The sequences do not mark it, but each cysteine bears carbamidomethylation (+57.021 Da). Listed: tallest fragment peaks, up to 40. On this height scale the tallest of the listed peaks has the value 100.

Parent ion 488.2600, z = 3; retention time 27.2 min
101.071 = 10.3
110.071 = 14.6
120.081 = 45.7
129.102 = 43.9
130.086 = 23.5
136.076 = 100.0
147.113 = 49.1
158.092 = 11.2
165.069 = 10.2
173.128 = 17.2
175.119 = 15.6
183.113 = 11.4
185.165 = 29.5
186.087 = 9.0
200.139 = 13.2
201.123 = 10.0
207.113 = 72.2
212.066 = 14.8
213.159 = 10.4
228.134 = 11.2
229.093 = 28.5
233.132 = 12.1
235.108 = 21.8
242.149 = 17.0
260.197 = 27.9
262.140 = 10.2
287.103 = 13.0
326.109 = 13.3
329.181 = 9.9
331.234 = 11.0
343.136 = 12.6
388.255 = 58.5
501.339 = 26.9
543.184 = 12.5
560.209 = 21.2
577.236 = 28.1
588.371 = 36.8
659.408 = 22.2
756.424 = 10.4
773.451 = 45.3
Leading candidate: AYNNNINASIGALK (prob. 99%)
Modified residues: none
Chemical formula: C63H103N19O21
Mass error: +0.4 ppm
Intensity explained: 78%
Backbone bonds with an ion: 10 of 13
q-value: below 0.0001
From protein: Outer membrane protein TolC (tolC, B6ELZ6)
Order not fixed by the main ion series: A1-Y2
Peak assignments: 129.102 y1-H2O+, 130.086 y1-NH3+, 136.076 immonium Y, 147.113 y1+, 158.092 internal-NA-CO, 173.128 internal-SI-CO, 183.113 internal-SI-H2O, 186.087 internal-NA, 200.139 internal-NI-CO, 201.123 internal-SI, 207.113 a2+, 228.134 internal-NI, 229.093 internal-NN, 235.108 b2+, 242.149 internal-IGA, 260.197 y2+, 329.181 internal-ASIG, 331.234 y3+, 343.136 internal-NNN, 388.255 y4+, 501.339 y5+, 560.209 b5-NH3+, 577.236 b5+, 588.371 y6+, 659.408 y7+, 756.424 y8-NH3+, 773.451 y8+

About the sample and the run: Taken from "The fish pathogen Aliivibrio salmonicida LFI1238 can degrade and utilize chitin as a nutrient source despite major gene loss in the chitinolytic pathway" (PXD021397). Derived from Aliivibrio salmonicida LFI1238. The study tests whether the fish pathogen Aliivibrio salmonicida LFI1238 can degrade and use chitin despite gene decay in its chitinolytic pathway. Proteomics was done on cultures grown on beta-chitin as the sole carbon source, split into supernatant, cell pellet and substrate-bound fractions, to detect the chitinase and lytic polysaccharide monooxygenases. Sample conditions: strain: LFI1238; medium: minimal medium with 1% beta-chitin as sole carbon source; time: mid-exponential phase. Protein digestion was performed with trypsin. Fragment spectra were generated by HCD and measured on Q Exactive.